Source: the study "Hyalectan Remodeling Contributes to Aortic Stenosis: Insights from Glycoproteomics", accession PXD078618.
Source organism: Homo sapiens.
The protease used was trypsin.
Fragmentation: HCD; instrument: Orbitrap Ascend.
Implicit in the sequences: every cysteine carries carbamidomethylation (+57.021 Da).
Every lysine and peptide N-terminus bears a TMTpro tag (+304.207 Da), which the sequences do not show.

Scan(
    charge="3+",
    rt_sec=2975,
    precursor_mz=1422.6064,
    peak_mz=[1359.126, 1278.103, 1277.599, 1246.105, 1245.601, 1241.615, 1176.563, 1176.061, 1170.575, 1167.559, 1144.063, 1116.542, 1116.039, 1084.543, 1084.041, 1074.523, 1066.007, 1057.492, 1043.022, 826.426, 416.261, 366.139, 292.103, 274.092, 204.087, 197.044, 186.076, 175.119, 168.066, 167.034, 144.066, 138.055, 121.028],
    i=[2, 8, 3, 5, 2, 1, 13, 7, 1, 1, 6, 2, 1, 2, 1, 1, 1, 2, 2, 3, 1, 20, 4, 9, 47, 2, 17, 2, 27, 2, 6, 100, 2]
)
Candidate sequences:
* GTFTDCALAN(+2116.76)M(+15.99)TEQIR via the M+1 peak: 0.90
Chemical formula: C164[13C]7H279N29[15N]2O89S2
Calculated monoisotopic mass: 4263.7876 Da
Intensity explained: 90%
Bonds covered: 6 of 15
Protein match: Collagen alpha-2(VI) chain (COL6A2, P12110)
Location: 131-146
Taxon: Homo sapiens
Fragment assignments:
ion	m/z
HexNAc fragment oxonium	138.055
HexNAc fragment oxonium	144.066
HexNAc-2H2O oxonium	168.066
y1	175.119
HexNAc-H2O oxonium	186.076
HexNAc oxonium	204.087
NeuAc-H2O oxonium	274.092
NeuAc oxonium	292.103
HexHexNAc oxonium	366.139
y3	416.261
b5	826.426
b7	1057.492
y9-NH3	1074.523
b8	1170.575
Y1^2	1176.061
Y1^2 iso1	1176.563
b9	1241.615
Y2^2	1277.599
Y2^2 iso1	1278.103